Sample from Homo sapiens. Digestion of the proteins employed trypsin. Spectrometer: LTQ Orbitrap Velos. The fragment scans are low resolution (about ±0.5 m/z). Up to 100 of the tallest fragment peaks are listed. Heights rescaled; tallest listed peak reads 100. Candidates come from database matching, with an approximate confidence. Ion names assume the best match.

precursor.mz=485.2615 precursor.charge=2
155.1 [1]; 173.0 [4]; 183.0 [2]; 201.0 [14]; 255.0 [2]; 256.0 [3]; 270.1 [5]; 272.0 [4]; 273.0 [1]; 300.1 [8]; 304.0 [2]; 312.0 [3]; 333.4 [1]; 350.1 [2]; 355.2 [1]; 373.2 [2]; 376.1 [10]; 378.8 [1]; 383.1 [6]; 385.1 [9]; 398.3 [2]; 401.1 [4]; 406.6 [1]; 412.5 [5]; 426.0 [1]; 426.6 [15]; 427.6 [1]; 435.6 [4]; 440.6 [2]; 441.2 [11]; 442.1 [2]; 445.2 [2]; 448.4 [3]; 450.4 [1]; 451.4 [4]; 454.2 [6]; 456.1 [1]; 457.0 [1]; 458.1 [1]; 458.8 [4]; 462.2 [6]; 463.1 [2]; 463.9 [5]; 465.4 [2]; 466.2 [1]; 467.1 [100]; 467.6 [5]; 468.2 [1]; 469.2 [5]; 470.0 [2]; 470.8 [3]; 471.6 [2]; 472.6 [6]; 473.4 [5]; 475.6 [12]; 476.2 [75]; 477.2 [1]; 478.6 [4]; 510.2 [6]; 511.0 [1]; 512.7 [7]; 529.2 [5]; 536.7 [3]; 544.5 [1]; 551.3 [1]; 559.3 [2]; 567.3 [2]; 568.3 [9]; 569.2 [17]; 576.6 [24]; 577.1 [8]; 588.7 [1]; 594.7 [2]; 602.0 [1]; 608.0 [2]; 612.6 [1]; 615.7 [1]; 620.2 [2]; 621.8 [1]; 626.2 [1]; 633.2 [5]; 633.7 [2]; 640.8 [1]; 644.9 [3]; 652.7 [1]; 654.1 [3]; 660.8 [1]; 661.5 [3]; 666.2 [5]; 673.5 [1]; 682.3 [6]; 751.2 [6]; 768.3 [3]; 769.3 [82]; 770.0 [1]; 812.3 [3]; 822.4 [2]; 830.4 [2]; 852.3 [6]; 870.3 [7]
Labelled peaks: y2+ +WV = 304.0, y3+ +H = 441.2, y4+ +Q = 569.2, y5+ +I = 682.3, y6+ +S = 769.3, y6++ = 385.1, y7+ +T = 870.3, y7++ = 435.6, b2+ +VT = 201.0, b4+ +SI = 401.1, b5+ +Q = 529.2, b6+ +H = 666.2, y6-H2O+ = 751.2, y6-H2O++ = 376.1, b3-H2O+ = 270.1, b4-H2O+ = 383.1, a2+ = 173.0, b7++ or y7-H2O++ = 426.6, precursor-H2O++ = 476.2, y3+ 13C = 442.1
Interpretation: VTSIQHWV - 0.99
Modified residues: none | Theoretical neutral mass: 968.5080 Da | Error: +0.5 ppm | Cleavages seen: 6 of 7 | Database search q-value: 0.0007 | Protein match: Haptoglobin-related protein (HPR, P00739) | Protein's organism: Homo sapiens | Precursor neutral mass: 968.508 Da | Cleavage: one end was not made by the enzyme